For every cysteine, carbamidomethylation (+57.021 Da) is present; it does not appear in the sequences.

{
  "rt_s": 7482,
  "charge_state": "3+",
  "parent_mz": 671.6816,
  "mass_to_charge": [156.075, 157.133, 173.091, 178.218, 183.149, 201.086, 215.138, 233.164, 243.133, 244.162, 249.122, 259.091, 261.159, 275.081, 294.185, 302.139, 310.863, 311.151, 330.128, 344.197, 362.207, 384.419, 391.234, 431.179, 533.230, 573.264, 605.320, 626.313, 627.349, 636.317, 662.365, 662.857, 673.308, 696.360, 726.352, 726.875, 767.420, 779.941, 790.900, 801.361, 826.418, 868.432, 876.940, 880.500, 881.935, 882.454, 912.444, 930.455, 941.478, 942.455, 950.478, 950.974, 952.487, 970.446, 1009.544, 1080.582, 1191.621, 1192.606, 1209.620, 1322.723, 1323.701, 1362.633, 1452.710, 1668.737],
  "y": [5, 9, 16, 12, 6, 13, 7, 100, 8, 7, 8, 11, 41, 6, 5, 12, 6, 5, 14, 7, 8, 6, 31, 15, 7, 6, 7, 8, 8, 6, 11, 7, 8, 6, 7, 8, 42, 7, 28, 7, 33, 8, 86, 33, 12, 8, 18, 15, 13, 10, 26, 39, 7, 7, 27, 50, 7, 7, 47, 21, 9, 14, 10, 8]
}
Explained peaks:
294.19  y2
391.23  y3
767.42  y6
880.50  y7
1009.54  y8
1080.58  y9
1209.62  y10
605.32  y10^2
1322.72  y11
790.90  y13^2
826.42  y14^2
876.94  y15^2
950.48  y16^2
261.16  b2
362.21  b3
1191.62  y10-H2O
1192.61  y10-NH3
868.43  y15-NH3^2
941.48  y16-H2O^2
344.20  b3-H2O
233.16  a2
173.09  internal-TA
201.09  internal-AE
215.14  internal-EL-CO
243.13  internal-EL
249.12  internal-FT
259.09  internal-EE
330.13  internal-AEE
431.18  internal-TAEE
950.97  y16^2 13C
Leading candidate: IFTAEELEAEIGRYPFK
Probability: 99%
Molecular formula: C94H141N21O28
Calculated monoisotopic mass: 2012.0255 Da
Share of listed intensity explained: 72%
Protein match: Heat shock 70 kDa protein 13 (HSPA13, P48723)
Observed mass: 2012.023 Da

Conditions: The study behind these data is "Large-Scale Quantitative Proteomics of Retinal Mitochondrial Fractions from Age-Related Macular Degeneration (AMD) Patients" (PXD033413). Organism: Homo sapiens. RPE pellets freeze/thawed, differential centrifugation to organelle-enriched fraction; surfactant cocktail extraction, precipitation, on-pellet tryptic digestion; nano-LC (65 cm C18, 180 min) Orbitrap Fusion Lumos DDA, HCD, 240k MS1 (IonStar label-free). Experimental condition: material: retinal pigment epithelium, organelle-enriched fraction; clinical group: no AMD (Minnesota Grading System stage 1). The sample was digested using trypsin. Acquired on Orbitrap Fusion Lumos.